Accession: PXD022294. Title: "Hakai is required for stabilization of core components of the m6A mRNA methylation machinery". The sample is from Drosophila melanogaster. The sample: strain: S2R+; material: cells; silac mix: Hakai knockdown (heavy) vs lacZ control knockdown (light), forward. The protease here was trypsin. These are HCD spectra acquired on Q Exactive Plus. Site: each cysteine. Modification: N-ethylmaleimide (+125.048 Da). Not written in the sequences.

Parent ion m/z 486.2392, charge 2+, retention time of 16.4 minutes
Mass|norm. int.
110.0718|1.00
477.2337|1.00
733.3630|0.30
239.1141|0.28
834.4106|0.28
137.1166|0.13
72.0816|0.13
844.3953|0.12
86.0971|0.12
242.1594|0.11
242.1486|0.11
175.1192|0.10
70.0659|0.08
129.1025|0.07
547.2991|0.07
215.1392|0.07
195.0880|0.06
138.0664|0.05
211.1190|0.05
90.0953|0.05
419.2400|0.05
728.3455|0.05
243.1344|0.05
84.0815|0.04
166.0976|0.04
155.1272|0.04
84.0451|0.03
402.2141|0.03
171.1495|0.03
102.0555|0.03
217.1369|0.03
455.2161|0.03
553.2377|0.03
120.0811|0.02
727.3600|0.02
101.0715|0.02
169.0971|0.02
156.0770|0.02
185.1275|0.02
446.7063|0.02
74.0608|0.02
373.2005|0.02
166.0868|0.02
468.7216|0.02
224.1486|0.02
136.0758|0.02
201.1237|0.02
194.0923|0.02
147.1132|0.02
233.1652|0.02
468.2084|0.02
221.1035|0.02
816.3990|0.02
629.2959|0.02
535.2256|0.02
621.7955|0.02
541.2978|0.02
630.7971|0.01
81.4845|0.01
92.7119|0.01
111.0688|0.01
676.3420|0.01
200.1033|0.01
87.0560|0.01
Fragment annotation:
- 175.1192: y1
- 419.2400: y3
- 547.2991: y4
- 676.3420: y5
- 733.3630: y6
- 834.4106: y7
- 239.1141: b2
- 553.2377: b5
- 402.2141: y3-NH3
- 816.3990: y7-H2O
- 221.1035: b2-H2O
- 535.2256: b5-H2O
- 211.1190: a2
- 477.2337: precursor-H2O++
- 70.0659: immonium P
- 74.0608: immonium T
- 84.0451: immonium E-H2O
- 101.0715: immonium Q
- 102.0555: immonium E
- 110.0718: immonium H
- 120.0811: immonium F
Ranking:
* HTGEQPFR (confidence 99%)
Modified residues: none | Theoretical neutral mass: 970.4621 Da | Precursor mass error: +1.8 ppm | Backbone bonds with an ion: 6 of 7 | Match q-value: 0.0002 | Stretches of unproven order: P6-F7